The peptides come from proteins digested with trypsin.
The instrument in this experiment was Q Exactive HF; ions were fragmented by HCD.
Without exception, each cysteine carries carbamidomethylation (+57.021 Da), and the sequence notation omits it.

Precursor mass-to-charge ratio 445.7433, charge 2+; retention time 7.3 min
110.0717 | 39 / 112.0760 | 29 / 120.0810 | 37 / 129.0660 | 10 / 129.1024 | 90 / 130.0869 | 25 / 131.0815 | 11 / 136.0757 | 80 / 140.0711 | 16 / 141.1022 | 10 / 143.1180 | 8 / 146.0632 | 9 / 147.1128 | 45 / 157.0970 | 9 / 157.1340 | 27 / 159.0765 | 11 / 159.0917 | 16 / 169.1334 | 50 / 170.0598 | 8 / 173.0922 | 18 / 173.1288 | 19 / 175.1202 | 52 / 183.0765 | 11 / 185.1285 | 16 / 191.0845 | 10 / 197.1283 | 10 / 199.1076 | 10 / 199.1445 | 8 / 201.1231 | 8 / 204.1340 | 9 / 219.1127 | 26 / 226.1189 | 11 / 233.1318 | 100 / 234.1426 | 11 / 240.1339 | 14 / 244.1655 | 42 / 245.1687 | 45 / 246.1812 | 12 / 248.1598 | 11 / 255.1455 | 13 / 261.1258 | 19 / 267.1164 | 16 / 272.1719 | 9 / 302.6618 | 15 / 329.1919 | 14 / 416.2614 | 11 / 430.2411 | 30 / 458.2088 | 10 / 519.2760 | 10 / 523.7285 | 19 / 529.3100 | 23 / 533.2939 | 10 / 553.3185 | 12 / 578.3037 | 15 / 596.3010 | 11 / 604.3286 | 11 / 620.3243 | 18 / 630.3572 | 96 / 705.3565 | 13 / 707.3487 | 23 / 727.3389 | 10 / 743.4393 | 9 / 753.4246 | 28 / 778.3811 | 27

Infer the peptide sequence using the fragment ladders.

Neutral precursor mass: 889.472 Da, from m/z 445.7433 at charge 2+.

For the y series, read from the C-terminus and start from water plus a proton (19.018):
y1 175.1202: +156.1024 = R
y2 272.1719: +97.0517 = P
y3 329.1919: +57.0200 = G
y4 430.2411: +101.0492 = T
y5 529.3100: +99.0689 = V
y6 630.3572: +101.0472 = T
y7 743.4393: +113.0821 = L/I
MH+ - last y ion: 147.04 = M(+15.99)

The peptide that matches is M[+15.9949]ITVTGPR, with a calculated mass of 889.469 Da. Telling L from I takes more than these masses.

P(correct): 0.99
Identified fragments:
175.1202	y1
197.1283	b2-CH4SO
233.1318	a2
255.1455	y2-NH3
261.1258	b2
272.1719	y2
329.1919	y3
430.2411	y4
529.3100	y5
630.3572	y6
743.4393	y7